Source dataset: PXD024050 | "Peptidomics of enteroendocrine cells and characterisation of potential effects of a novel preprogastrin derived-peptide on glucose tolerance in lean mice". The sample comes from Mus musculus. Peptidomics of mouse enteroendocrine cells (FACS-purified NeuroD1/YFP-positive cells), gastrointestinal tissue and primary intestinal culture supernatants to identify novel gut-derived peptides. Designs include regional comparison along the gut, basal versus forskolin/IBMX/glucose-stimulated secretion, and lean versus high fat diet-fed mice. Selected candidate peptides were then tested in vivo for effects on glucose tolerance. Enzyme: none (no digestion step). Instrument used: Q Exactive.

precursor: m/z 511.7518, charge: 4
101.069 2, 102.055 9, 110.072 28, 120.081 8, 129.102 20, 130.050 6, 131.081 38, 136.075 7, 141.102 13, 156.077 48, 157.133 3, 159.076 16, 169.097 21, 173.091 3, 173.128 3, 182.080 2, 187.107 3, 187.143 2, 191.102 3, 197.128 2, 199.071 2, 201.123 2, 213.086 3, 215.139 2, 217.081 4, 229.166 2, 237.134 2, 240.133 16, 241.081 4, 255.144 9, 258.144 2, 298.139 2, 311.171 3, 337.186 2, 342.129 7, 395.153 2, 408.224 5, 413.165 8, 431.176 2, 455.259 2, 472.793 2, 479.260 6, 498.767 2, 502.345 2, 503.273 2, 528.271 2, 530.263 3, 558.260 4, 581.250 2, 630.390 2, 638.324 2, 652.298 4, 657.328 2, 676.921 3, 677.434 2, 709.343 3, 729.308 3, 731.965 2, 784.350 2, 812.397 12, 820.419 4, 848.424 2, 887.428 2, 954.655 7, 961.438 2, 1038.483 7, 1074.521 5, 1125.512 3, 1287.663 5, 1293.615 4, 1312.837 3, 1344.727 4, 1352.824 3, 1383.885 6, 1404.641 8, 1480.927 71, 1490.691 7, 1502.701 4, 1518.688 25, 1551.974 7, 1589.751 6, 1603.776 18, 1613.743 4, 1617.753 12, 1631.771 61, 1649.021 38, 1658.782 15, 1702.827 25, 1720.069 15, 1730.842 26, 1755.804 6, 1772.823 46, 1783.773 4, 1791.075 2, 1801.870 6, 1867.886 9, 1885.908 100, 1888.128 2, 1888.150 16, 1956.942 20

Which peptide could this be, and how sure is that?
{"SALNFRETSPEQRGSEVH": "99%"}

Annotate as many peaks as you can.
- immonium Q, 101.07
- immonium E, 102.06
- immonium H, 110.07
- immonium F, 120.08
- a2, 131.08
- y1, 156.08
- b2, 159.08
- y2-H2O, 237.13
- y2, 255.14
- y7, 812.40
- y9, 1038.48
- y14, 1658.78
- y15-NH3, 1755.80
- y15, 1772.82
- y16-H2O, 1867.89
- y16, 1885.91
- y17, 1956.94

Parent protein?
Desmin (Des, P31001), residues 423 to 440.

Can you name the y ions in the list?
y1, y2, y7, y9, y14, y15, y16 and y17.

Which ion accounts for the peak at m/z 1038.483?
What appears at m/z 1038.483 is y9, namely the last 9 residues (PEQRGSEVH), charge 1+.

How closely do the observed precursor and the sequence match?
+0.5 ppm, based on a calculated m/z of 511.7515.